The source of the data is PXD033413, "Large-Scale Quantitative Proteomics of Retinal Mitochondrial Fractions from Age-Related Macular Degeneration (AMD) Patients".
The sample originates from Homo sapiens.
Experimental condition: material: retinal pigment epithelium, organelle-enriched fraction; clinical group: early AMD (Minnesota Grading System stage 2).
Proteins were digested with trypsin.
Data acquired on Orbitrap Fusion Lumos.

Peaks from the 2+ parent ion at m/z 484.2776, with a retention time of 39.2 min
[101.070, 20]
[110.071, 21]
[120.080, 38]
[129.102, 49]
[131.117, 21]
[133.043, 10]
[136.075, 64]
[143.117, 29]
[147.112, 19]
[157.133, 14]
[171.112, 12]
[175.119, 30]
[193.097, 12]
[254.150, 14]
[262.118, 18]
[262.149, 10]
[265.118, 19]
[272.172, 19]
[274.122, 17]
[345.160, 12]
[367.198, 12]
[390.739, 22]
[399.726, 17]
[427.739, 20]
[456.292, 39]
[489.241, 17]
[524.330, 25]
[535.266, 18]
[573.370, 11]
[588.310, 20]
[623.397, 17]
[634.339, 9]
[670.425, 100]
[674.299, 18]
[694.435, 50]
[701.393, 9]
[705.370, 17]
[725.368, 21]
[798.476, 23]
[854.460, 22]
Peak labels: 175.12 [y1 +R] | 524.33 [y4 +HVI] | 623.40 [y5 +V] | 694.44 [y6 +A] | 854.46 [y7 +C(+57.02)] | 427.74 [y7++] | 274.12 [b2 +LC(+57.02)] | 345.16 [b3 +A] | 110.07 [immonium H] | 133.04 [immonium C(cam)]
Sequence: LC(+57.02)AVHVIR
Confidence: 99%
PTMs: carbamidomethylation on C2
Theoretical neutral mass: 966.5433 Da
Explained intensity: 24%
Cleavages seen: 5 of 7
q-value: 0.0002
Cleavage: one end was not made by the enzyme